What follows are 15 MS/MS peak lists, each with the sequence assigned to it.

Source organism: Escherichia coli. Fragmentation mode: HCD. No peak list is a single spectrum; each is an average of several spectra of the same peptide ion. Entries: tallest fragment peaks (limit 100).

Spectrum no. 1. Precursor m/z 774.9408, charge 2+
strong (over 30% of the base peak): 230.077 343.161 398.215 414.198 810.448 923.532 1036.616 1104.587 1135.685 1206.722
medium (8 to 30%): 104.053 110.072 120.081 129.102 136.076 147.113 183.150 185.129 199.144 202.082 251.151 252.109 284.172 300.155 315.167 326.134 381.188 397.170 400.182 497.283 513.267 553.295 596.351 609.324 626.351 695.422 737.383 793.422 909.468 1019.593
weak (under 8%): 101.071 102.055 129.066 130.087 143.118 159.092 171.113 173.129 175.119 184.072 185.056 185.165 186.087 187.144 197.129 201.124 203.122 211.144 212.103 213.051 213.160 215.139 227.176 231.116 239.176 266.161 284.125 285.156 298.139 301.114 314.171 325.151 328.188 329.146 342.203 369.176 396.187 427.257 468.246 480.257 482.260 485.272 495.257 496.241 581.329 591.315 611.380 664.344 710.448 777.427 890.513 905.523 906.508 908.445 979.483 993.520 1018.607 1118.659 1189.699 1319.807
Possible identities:
1. NDIAVLLDVVVNHK [confident, 99%]
Fragment assignments: 110.072 (Imm-H), 129.102 (y1-H2O), 130.087 (y1-NH3), 143.118 (internal AV-CO), 147.113 (y1), 171.113 (internal AV), 185.129 (internal IA), 185.165 (internal VL-CO), 199.144 (internal VV), 202.082 (a2), 213.051 (b2-NH3), 213.160 (internal VL), 227.176 (internal LL), 230.077 (b2), 252.109 (internal NH), 266.161 (y2-H2O), 284.172 (y2), 300.155 (internal DIA), 314.171 (internal DVV), 315.167 (a3), 325.151 (b3-H2O), 326.134 (b3-NH3), 328.188 (internal LDV), 342.203 (internal LLD), 343.161 (b3), 381.188 (y3-NH3), 396.187 (b4-H2O), 397.170 (b4-NH3), 398.215 (y3), 414.198 (b4), 427.257 (internal LDVV), 480.257 (y4-NH3), 485.272 (a5), 495.257 (b5-H2O), 496.241 (b5-NH3), 497.283 (y4), 513.267 (b5), 596.351 (y5), 609.324 (b6-NH3), 626.351 (b6), 695.422 (y6), 793.422 (y7-NH3), 810.448 (y7), 905.523 (y8-H2O), 906.508 (y8-NH3), 923.532 (y8), 1018.607 (y9-H2O), 1019.593 (y9-NH3), 1036.616 (y9), 1118.659 (y10-NH3), 1135.685 (y10), 1189.699 (y11-NH3), 1206.722 (y11), 1319.807 (y12)

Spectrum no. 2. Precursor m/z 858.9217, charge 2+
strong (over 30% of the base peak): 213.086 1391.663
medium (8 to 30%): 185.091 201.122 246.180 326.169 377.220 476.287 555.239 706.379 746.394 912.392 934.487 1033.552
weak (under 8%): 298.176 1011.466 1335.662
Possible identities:
1. PDIGGDEVEVTEVMVK [confident, 99%]
Fragment assignments: 185.091 (a2), 201.122 (internal VT), 213.086 (b2), 246.180 (y2), 298.176 (a3), 326.169 (b3), 377.220 (y3), 476.287 (y4), 555.239 (b6), 706.379 (y6), 912.392 (b9), 934.487 (y8), 1011.466 (b10), 1033.552 (y9), 1391.663 (y13)

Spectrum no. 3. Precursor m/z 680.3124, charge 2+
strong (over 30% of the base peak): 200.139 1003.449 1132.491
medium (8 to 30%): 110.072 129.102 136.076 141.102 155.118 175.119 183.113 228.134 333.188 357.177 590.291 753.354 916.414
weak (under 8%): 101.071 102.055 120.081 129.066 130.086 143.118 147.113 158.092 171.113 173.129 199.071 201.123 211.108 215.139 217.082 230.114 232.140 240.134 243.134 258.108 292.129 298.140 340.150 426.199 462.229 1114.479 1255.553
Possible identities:
1. NIESYYQETGR [confident, 99%]
Fragment assignments: 101.071 (Imm-Q), 102.055 (Imm-E), 136.076 (Imm-Y), 158.092 (y1-NH3), 175.119 (y1), 199.071 (internal ES-H2O), 200.139 (a2), 211.108 (b2-NH3), 215.139 (internal IE-CO), 217.082 (internal ES), 228.134 (b2), 230.114 (internal QE-CO), 232.140 (y2), 243.134 (internal IE), 258.108 (internal QE), 292.129 (internal YQ), 333.188 (y3), 340.150 (b3-NH3), 357.177 (b3), 426.199 (b4-H2O), 462.229 (y4), 590.291 (y5), 753.354 (y6), 916.414 (y7), 1003.449 (y8), 1114.479 (y9-H2O), 1132.491 (y9)

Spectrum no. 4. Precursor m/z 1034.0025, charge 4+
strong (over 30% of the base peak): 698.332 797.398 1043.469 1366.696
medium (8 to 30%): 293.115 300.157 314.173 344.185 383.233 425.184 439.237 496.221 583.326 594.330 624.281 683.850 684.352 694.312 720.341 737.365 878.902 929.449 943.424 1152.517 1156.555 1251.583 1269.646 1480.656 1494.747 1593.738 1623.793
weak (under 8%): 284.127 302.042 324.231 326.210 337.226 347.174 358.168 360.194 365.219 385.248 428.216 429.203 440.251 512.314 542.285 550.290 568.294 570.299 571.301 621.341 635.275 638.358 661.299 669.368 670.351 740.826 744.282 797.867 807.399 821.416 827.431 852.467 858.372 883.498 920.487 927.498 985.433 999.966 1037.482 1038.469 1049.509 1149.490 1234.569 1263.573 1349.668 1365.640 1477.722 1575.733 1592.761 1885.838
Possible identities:
1. NYFAQLN(+0.98)GQDVNDLYELVLAEVEQPLLDMVMQYTR [confident, 99%]
Fragment assignments: 293.115 (internal YE), 300.157 (internal AEV), 314.173 (internal LAE), 324.231 (internal PLL), 347.174 (internal FAQ), 358.168 (internal EVE), 425.184 (b3), 428.216 (internal AQLN(+0.98)), 429.203 (internal AEVE), 439.237 (y3), 496.221 (b4), 570.299 (internal PLLDM), 624.281 (b5), 669.368 (internal PLLDMV), 683.850 (y11²⁺), 684.352 (y11²⁺ isotope), 698.332 (y5), 720.341 (b6-NH3), 737.365 (b6), 797.398 (y6), 1037.482 (b9), 1038.469 (b9 isotope), 1043.469 (y8), 1156.555 (y9), 1251.583 (b11), 1269.646 (y10), 1349.668 (y11-NH3), 1366.696 (y11), 1477.722 (y12-NH3), 1480.656 (b13), 1494.747 (y12), 1575.733 (b14-H2O), 1593.738 (b14), 1623.793 (y13), 1885.838 (b16)

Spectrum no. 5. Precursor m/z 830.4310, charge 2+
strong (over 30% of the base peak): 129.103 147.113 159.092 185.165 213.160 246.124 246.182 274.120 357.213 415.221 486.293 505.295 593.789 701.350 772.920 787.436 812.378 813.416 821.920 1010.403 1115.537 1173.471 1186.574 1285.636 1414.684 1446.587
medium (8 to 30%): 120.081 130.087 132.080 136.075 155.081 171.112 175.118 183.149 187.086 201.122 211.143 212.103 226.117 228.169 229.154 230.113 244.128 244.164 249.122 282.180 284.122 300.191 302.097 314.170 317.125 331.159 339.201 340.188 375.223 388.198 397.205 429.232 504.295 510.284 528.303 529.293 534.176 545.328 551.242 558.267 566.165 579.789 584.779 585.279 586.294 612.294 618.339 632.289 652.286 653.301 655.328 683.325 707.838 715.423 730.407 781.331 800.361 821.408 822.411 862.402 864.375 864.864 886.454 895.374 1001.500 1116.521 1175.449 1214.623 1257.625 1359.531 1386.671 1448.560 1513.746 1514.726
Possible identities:
1. N(+0.98)GELTRTLNDAVEVK [confident, 99%]
Fragment assignments: 129.103 (y1-H2O), 130.087 (y1-NH3), 147.113 (y1), 228.169 (y2-H2O), 229.154 (y2-NH3), 246.182 (y2), 302.097 (b3), 357.213 (y3-H2O), 375.223 (y3), 528.303 (y5-NH3), 545.328 (y5), 558.267 (b10²⁺), 584.779 (b11-H2O²⁺), 585.279 (b11-NH3²⁺), 593.789 (b11²⁺), 707.838 (b13²⁺), 772.920 (y14²⁺), 821.408 (precursor-H2O²⁺), 821.920 (precursor-NH3²⁺), 822.411 (precursor-NH3²⁺ isotope), 886.454 (b8), 1115.537 (b10), 1186.574 (b11), 1257.625 (a12), 1285.636 (b12), 1386.671 (a13), 1414.684 (b13), 1513.746 (b14), 1514.726 (b14 isotope)

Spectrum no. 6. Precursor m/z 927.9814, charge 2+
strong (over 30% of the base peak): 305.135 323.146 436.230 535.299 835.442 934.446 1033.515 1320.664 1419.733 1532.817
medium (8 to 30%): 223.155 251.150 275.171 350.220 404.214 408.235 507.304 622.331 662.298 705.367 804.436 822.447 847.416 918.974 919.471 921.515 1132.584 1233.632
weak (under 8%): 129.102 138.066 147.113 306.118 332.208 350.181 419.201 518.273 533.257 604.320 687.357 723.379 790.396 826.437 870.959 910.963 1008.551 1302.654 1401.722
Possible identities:
1. NAHLVSTVVSGKEEEGAK [confident, 99%]
Fragment assignments: 129.102 (y1-H2O), 147.113 (y1), 223.155 (internal HL-CO), 251.150 (internal HL), 275.171 (y3), 305.135 (b3-H2O), 306.118 (b3-NH3), 323.146 (b3), 350.220 (internal HLV), 404.214 (y4), 408.235 (a4), 419.201 (b4-NH3), 436.230 (b4), 507.304 (a5), 518.273 (b5-NH3), 533.257 (y5), 535.299 (b5), 604.320 (b6-H2O), 622.331 (b6), 662.298 (y6), 705.367 (b7-H2O), 723.379 (b7), 790.396 (y7), 804.436 (b8-H2O), 822.447 (b8), 826.437 (y16-H2O²⁺), 835.442 (y16²⁺), 847.416 (y8), 870.959 (y17²⁺), 918.974 (precursor-H2O²⁺), 919.471 (precursor-NH3²⁺), 921.515 (b9), 934.446 (y9), 1008.551 (b10), 1033.515 (y10), 1132.584 (y11), 1233.632 (y12), 1302.654 (y13-H2O), 1320.664 (y13), 1401.722 (y14-H2O), 1419.733 (y14), 1532.817 (y15)

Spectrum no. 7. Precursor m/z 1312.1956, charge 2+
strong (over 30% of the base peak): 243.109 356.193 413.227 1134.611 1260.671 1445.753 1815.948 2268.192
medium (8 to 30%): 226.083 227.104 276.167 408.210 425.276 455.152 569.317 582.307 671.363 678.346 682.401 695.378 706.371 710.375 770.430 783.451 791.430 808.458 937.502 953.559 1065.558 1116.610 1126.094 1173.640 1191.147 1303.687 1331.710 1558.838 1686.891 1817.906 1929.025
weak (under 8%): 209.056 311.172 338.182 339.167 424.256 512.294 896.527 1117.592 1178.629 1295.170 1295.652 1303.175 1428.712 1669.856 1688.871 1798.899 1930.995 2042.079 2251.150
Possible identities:
1. NQLPELIEQINASGYGLTLGVHTR [confident, 99%]
Fragment assignments: 226.083 (b2-NH3), 227.104 (internal PE), 243.109 (b2), 276.167 (y2), 338.182 (b3-H2O), 339.167 (b3-NH3), 356.193 (b3), 413.227 (y3), 512.294 (y4), 569.317 (y5), 582.307 (internal PELIE), 678.346 (b6-NH3), 682.401 (y6), 695.378 (b6), 710.375 (internal PELIEQ), 783.451 (y7), 791.430 (b7-NH3), 808.458 (b7), 896.527 (y8), 937.502 (b8), 953.559 (y9), 1065.558 (b9), 1116.610 (y10), 1126.094 (y21-NH3²⁺), 1134.611 (y21²⁺), 1173.640 (y11), 1191.147 (y22²⁺), 1260.671 (y12), 1303.687 (precursor-NH3²⁺), 1331.710 (y13), 1445.753 (y14), 1558.838 (y15), 1669.856 (y16-NH3), 1686.891 (y16), 1798.899 (y17-NH3), 1815.948 (y17), 1929.025 (y18), 2268.192 (y21)

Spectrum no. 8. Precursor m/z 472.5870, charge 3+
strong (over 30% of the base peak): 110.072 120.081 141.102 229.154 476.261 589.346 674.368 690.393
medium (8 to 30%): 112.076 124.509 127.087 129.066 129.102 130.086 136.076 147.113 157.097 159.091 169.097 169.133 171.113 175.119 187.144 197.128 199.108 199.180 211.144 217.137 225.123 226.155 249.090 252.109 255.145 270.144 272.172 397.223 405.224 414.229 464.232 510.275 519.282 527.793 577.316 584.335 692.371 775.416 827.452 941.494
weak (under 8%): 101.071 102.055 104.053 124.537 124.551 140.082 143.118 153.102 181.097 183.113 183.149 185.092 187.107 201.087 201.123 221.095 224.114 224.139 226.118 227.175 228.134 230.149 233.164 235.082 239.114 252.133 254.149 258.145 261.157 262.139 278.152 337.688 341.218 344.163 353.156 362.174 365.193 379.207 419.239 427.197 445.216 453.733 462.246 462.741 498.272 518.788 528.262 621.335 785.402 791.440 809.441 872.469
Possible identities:
1. M(+15.99)TILNHTLGFPR [confident, 99%]
Fragment assignments: 104.053 (Imm-M), 110.072 (Imm-H), 120.081 (Imm-F), 175.119 (y1), 185.092 (b2-CH4SO), 221.095 (a2), 249.090 (b2), 255.145 (y2-NH3), 272.172 (y2), 341.218 (internal ILN), 344.163 (b3-H2O), 353.156 (internal NHT), 362.174 (b3), 365.193 (internal LNH), 405.224 (y7-H2O²⁺), 414.229 (y7²⁺), 419.239 (y3), 462.741 (y8-NH3²⁺), 476.261 (y4), 518.788 (y9-H2O²⁺), 519.282 (y9-NH3²⁺), 527.793 (y9²⁺), 584.335 (y10²⁺), 589.346 (y5), 690.393 (y6), 809.441 (y7-H2O), 827.452 (y7), 941.494 (y8)

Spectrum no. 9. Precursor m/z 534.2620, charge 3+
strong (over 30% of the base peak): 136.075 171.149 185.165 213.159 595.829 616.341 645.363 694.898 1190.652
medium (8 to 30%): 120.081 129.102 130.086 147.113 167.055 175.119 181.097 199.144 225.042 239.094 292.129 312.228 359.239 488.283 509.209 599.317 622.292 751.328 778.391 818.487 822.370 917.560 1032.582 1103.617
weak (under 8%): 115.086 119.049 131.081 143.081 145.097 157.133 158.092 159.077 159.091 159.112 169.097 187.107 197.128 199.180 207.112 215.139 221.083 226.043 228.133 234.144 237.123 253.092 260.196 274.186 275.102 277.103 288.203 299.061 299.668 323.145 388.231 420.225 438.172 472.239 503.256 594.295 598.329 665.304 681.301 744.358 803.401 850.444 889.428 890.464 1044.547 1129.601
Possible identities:
1. NAHDALEAYQEAIR [confident, 99%]
Fragment assignments: 136.075 (Imm-Y), 158.092 (a2), 175.119 (y1), 288.203 (y2), 299.668 (y5-H2O²⁺), 323.145 (b3), 359.239 (y3), 438.172 (b4), 488.283 (y4), 509.209 (b5), 594.295 (a6), 598.329 (y5-H2O), 599.317 (y5-NH3), 616.341 (y5), 622.292 (b6), 751.328 (b7), 822.370 (b8), 850.444 (y7)

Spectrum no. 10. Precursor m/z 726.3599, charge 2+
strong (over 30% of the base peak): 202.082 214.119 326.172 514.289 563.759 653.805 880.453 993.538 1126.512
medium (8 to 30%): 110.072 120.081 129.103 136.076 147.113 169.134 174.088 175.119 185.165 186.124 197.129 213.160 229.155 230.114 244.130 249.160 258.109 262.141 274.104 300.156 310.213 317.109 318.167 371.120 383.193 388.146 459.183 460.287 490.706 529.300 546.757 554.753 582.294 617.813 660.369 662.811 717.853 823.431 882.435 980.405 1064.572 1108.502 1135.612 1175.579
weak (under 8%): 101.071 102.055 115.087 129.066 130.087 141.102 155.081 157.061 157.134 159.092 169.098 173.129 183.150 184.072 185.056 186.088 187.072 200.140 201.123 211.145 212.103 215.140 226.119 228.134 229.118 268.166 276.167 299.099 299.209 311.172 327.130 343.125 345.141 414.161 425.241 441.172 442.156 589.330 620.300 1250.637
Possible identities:
1. NSDAALGYAEALTR [confident, 99%]
Fragment assignments: 102.055 (Imm-E), 136.076 (Imm-Y), 174.088 (a2), 175.119 (y1), 184.072 (b2-H2O), 185.056 (b2-NH3), 202.082 (b2), 258.109 (internal DAA), 274.104 (internal SDA), 276.167 (y2), 299.099 (b3-H2O), 317.109 (b3), 345.141 (internal SDAA), 371.120 (b4-NH3), 388.146 (b4), 441.172 (b5-H2O), 442.156 (b5-NH3), 459.183 (b5), 460.287 (y4), 589.330 (y5), 660.369 (y6), 717.853 (precursor-NH3²⁺), 823.431 (y7), 880.453 (y8), 993.538 (y9), 1064.572 (y10), 1135.612 (y11), 1250.637 (y12)

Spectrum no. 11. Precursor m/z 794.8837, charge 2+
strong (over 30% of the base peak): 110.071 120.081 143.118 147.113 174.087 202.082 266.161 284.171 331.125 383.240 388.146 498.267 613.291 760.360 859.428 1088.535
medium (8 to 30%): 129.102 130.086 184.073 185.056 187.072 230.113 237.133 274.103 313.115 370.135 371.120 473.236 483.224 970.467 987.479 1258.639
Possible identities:
1. NSEGLTQVFN(+0.98)DVHK [confident, 99%]
Fragment assignments: 110.071 (Imm-H), 120.081 (Imm-F), 129.102 (y1-H2O), 130.086 (y1-NH3), 147.113 (y1), 174.087 (a2), 184.073 (b2-H2O), 185.056 (b2-NH3), 187.072 (internal EG), 202.082 (b2), 230.113 (internal TQ), 237.133 (internal VH), 266.161 (y2-H2O), 274.103 (internal SEG), 284.171 (y2), 313.115 (b3-H2O), 331.125 (b3), 370.135 (b4-H2O), 371.120 (b4-NH3), 383.240 (y3), 388.146 (b4), 483.224 (b5-H2O), 498.267 (y4), 613.291 (y5), 760.360 (y6), 859.428 (y7), 970.467 (y8-NH3), 987.479 (y8), 1088.535 (y9), 1258.639 (y11)

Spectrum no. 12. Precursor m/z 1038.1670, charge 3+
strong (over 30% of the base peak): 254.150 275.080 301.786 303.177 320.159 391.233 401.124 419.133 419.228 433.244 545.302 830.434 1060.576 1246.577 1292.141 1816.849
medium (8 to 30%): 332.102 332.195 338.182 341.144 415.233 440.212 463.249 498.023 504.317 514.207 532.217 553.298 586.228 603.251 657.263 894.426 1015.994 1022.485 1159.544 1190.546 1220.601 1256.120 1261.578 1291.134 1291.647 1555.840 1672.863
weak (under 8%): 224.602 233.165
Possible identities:
1. NC(+57.02)GSLAAAAATLHQTQSALSHQFSDLEQR [probable, 90%]
Fragment assignments: 275.080 (b2), 303.177 (y2), 332.102 (b3), 338.182 (internal LSH), 401.124 (b4-H2O), 419.133 (b4), 514.207 (b5-H2O), 532.217 (b5), 545.302 (y4), 586.228 (b6-NH3), 603.251 (b6), 657.263 (b7-NH3), 894.426 (y7), 1022.485 (y8), 1159.544 (y9), 1246.577 (y10), 1291.134 (y24²⁺), 1291.647 (y24²⁺ isotope)

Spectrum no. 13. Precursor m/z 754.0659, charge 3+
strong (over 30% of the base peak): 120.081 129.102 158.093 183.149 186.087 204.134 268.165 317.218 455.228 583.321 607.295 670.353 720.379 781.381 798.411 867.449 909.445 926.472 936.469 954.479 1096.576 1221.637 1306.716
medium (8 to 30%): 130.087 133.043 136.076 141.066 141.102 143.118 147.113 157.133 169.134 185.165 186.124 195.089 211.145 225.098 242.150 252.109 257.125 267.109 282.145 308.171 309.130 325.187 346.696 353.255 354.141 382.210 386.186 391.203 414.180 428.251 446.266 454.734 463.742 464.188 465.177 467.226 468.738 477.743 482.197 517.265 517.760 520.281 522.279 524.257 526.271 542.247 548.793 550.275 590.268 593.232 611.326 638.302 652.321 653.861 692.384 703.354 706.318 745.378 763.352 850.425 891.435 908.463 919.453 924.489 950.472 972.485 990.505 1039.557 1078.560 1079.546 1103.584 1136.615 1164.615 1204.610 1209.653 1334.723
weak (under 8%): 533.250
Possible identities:
1. NAINHGIFSPLGIQQSHELGK [confident, 99%]
Fragment assignments: 120.081 (Imm-F), 129.102 (y1-H2O), 130.087 (y1-NH3), 147.113 (y1), 158.093 (a2), 183.149 (internal PL-CO), 186.087 (b2), 186.124 (y2-H2O), 195.089 (internal HG), 204.134 (y2), 211.145 (internal PL), 225.098 (internal SH), 242.150 (internal IQ), 252.109 (internal NH), 257.125 (internal QQ), 267.109 (internal HE), 268.165 (internal PLG), 282.145 (b3-NH3), 308.171 (internal HGI), 309.130 (internal NHG), 317.218 (y3), 354.141 (internal SHE), 428.251 (y4-H2O), 446.266 (y4), 454.734 (y8-H2O²⁺), 455.228 (y8-NH3²⁺), 463.742 (y8²⁺), 467.226 (internal SHEL), 468.738 (b9-H2O²⁺), 477.743 (b9²⁺), 482.197 (internal QSHE), 517.265 (b10-H2O²⁺), 517.760 (b10-NH3²⁺), 520.281 (y9²⁺), 522.279 (a5), 526.271 (b10²⁺), 533.250 (b5-NH3), 548.793 (y10²⁺), 550.275 (b5), 583.321 (y5), 590.268 (b6-NH3), 607.295 (b6), 611.326 (b12²⁺), 653.861 (y12²⁺), 670.353 (y6), 692.384 (a7), 703.354 (b7-NH3), 720.379 (b7), 781.381 (y7-NH3), 798.411 (y7), 850.425 (b8-NH3), 867.449 (b8), 908.463 (y8-H2O), 909.445 (y8-NH3), 924.489 (y17²⁺), 926.472 (y8), 936.469 (b9-H2O), 954.479 (b9), 972.485 (b18²⁺), 1039.557 (y9), 1078.560 (y10-H2O), 1079.546 (y10-NH3), 1096.576 (y10), 1136.615 (a11), 1164.615 (b11), 1204.610 (b12-NH3), 1209.653 (y11), 1221.637 (b12), 1306.716 (y12), 1334.723 (b13)

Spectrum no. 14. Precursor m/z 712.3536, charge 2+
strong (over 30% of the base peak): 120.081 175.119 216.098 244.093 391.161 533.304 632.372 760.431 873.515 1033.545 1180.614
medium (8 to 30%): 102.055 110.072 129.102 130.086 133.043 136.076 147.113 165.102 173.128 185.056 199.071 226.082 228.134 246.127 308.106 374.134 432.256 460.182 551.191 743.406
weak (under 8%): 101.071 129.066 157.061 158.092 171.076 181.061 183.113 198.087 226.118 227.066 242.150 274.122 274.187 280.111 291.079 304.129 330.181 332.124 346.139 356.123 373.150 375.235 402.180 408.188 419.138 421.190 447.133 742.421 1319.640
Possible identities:
1. NEFC(+57.02)IQVTGTVR [confident, 99%]
Fragment assignments: 101.071 (Imm-Q), 102.055 (Imm-E), 120.081 (Imm-F), 133.043 (Imm-C(cam)), 158.092 (y1-NH3), 175.119 (y1), 216.098 (a2), 226.082 (b2-H2O), 227.066 (b2-NH3), 228.134 (internal QV), 242.150 (internal IQ), 244.093 (b2), 246.127 (internal C(+57.02)I-CO), 274.122 (internal C(+57.02)I), 274.187 (y2), 280.111 (internal FC(+57.02)-CO), 308.106 (internal FC(+57.02)), 373.150 (b3-H2O), 374.134 (b3-NH3), 375.235 (y3), 391.161 (b3), 402.180 (internal C(+57.02)IQ), 421.190 (internal FC(+57.02)I), 432.256 (y4), 533.304 (y5), 551.191 (b4), 632.372 (y6), 742.421 (y7-H2O), 743.406 (y7-NH3), 760.431 (y7), 873.515 (y8), 1033.545 (y9), 1180.614 (y10)

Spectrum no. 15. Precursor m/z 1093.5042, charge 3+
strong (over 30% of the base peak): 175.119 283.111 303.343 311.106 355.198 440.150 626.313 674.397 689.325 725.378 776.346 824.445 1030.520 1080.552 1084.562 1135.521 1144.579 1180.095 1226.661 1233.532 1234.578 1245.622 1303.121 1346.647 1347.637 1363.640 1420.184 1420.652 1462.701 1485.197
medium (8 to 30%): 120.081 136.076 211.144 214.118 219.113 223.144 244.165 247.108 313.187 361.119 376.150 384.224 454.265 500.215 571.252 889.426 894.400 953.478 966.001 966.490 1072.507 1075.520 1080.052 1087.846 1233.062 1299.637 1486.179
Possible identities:
1. M(+15.99)YEFSDMAEVESTLEQLANREDGPFVVR [probable, 90%]
Fragment assignments: 120.081 (Imm-F), 136.076 (Imm-Y), 175.119 (y1), 247.108 (b2-CH4SO), 283.111 (a2), 311.106 (b2), 313.187 (internal QLA), 376.150 (b3-CH4SO), 440.150 (b3), 674.397 (y6), 966.001 (y17²⁺), 966.490 (y17²⁺ isotope), 1030.520 (y18²⁺), 1080.052 (y19²⁺), 1080.552 (y19²⁺ isotope), 1144.579 (y20²⁺), 1180.095 (y21²⁺), 1245.622 (y22²⁺), 1303.121 (y23²⁺), 1346.647 (y24²⁺), 1420.184 (y25²⁺)